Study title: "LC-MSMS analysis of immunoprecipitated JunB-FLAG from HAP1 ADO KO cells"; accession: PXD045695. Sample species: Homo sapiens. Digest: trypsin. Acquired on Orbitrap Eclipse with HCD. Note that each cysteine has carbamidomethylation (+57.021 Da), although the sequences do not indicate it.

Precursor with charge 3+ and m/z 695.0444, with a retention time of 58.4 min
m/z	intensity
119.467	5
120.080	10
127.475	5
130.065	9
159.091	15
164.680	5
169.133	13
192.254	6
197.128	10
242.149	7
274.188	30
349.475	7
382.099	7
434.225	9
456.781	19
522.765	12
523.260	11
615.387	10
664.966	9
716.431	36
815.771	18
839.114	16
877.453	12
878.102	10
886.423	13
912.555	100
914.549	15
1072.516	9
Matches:
1) IQEKTGNDWVPVTIIDVR (0.90)
Modified residues: none | Formula: C93H151N25O29 | Calculated monoisotopic mass: 2082.1110 Da | Error: +0.2 ppm | Matched intensity: 61% | Backbone bonds with an ion: 7 of 17 | Source protein: NEDD4-binding protein 2-like 2 (N4BP2L2, Q92802) | Protein positions: 46-63 | Observed mass: 2082.111 Da | Stretches of unproven order: I1-Q2, E3-D8, P11-V12, I14-D16, V17-R18
Peak labels:
  159.09 immonium W
  169.13 internal-VP-CO
  197.13 internal-VP
  242.15 b2
  274.19 y2
  456.78 y8 2+
  615.39 y5
  716.43 y6
  886.42 b8
  912.56 y8
  1072.52 b9